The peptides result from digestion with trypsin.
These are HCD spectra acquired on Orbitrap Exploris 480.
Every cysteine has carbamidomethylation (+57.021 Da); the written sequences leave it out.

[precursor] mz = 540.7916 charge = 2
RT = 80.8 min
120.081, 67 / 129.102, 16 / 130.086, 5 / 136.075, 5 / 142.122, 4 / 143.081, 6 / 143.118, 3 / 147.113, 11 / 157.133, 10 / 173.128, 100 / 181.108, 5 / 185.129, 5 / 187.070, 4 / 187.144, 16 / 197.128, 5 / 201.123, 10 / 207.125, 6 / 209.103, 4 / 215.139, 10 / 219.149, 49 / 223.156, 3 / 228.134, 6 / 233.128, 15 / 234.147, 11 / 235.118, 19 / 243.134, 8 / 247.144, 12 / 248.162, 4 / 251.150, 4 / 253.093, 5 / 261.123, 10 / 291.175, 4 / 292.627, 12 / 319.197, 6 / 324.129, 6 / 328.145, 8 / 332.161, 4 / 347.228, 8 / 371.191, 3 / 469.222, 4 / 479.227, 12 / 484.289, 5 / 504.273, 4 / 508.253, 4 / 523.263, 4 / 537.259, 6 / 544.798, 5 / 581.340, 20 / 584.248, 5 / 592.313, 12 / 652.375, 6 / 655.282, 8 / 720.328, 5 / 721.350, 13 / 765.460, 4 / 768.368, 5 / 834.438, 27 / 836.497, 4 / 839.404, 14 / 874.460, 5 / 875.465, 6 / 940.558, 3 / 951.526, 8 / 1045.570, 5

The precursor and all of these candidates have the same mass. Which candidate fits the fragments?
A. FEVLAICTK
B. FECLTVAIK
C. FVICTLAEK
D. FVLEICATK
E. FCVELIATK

D, i.e. FVLEICATK. The number of matched b and y ions is 3 for A, 1 for B, 4 for C, 8 for D and 3 for E.

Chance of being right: 99%
Fragment ions: 120.081 [imm. F], 129.102 [y1-H2O], 130.086 [y1-NH3], 147.113 [y1], 219.149 [a2], 247.144 [b2], 248.162 [y2], 319.197 [y3], 479.227 [y4], 592.313 [y5], 721.350 [y6], 834.438 [y7]